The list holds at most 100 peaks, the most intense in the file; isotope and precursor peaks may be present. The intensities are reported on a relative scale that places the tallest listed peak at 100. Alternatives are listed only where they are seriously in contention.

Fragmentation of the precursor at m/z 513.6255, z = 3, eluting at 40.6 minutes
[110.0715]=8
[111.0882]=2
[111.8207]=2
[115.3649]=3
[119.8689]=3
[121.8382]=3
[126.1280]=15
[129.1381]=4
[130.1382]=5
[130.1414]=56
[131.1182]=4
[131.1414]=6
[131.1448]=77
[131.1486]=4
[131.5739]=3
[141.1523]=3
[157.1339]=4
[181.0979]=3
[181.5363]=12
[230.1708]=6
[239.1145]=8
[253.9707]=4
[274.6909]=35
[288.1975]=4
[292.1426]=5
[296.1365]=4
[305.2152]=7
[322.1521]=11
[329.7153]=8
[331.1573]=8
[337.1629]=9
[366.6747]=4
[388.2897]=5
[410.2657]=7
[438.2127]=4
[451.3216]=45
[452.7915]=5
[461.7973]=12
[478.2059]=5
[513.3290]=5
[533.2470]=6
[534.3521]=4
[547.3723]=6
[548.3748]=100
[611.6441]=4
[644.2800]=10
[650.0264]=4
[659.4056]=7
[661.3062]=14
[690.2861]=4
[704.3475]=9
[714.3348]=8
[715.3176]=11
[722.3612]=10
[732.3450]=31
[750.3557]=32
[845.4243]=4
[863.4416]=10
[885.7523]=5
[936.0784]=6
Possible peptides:
#1 QAHTGPSALQPK(+304.21) [99%]
Mods: a TMTpro tag on K12
Chemical formula: C61[13C]7H112N18[15N]2O20
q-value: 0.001
From protein: Protein bassoon (Bsn, O88737)
Protein's organism: Mus musculus
Observed mass: 1537.855 Da
Residues the ladder does not order: Q1-H3, G5-A8
Fragment assignments: {"110.0715": "immonium H", "126.1280": "reporter ion", "129.1381": "reporter ion", "130.1382": "reporter ion", "130.1414": "reporter ion", "131.1414": "reporter ion", "131.1448": "reporter ion", "131.1486": "reporter ion", "239.1145": "b5-H2O²⁺", "274.6909": "y2²⁺", "296.1365": "internal-HTG", "305.2152": "whole tag", "331.1573": "b7-H2O²⁺", "337.1629": "b3", "366.6747": "b8-H2O²⁺", "438.2127": "b4", "451.3216": "y1", "478.2059": "b5-NH3", "548.3748": "y2", "659.4056": "y3-NH3", "661.3062": "b7-H2O", "722.3612": "a8", "732.3450": "b8-H2O", "750.3557": "b8", "845.4243": "b9-H2O", "863.4416": "b9"}

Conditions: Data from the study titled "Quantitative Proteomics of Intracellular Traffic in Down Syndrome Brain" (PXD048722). The sample analysed here came from Mus musculus. Experimental condition: strain: Ts65Dn x B6C3F1 offspring; material: cerebral cortex synaptic fraction; extract: Triton-insoluble synaptic fraction. The proteins underwent trypsin digestion. MS/MS acquired on Orbitrap Fusion.